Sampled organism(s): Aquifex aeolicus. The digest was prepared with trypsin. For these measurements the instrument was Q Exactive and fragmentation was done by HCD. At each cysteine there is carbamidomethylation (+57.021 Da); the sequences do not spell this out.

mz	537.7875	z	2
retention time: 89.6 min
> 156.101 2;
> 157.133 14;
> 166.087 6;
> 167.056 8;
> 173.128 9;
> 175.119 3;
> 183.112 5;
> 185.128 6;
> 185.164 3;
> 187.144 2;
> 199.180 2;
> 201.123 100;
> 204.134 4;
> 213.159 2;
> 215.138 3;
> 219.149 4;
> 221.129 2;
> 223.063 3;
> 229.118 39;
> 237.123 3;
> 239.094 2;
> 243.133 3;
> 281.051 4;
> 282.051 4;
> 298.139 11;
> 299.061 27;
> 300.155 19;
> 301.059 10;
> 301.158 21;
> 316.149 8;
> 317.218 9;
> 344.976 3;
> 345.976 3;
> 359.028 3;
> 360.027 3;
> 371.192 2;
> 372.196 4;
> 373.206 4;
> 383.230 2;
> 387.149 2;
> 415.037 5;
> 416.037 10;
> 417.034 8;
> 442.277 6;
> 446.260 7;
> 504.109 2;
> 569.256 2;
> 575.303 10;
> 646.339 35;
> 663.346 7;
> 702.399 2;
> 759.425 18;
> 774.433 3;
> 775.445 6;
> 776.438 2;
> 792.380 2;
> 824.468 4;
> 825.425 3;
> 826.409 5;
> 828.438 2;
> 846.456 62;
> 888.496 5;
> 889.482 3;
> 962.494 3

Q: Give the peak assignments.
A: 317.218: y3+ +GLK, 446.260: y4+ +E, 575.303: y5+ +E, 646.339: y6+ +A, 759.425: y7+ +L, 846.456: y8+ +S, 229.118: b2+ +DL, 316.149: b3+ +S, 828.438: y8-H2O+, 298.139: b3-H2O+, 201.123: a2+, 387.149: int AEEG

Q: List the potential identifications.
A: DLSLAEEGLK - very high, 99%
Likely interfering peptide: AIDAM(+15.99)IPIGR/2 at m/z 536.80, with 175.119: y1+, 185.128: b2+, 300.155: b3+, 371.192: b4+, 442.277: y4+, 702.399: y6+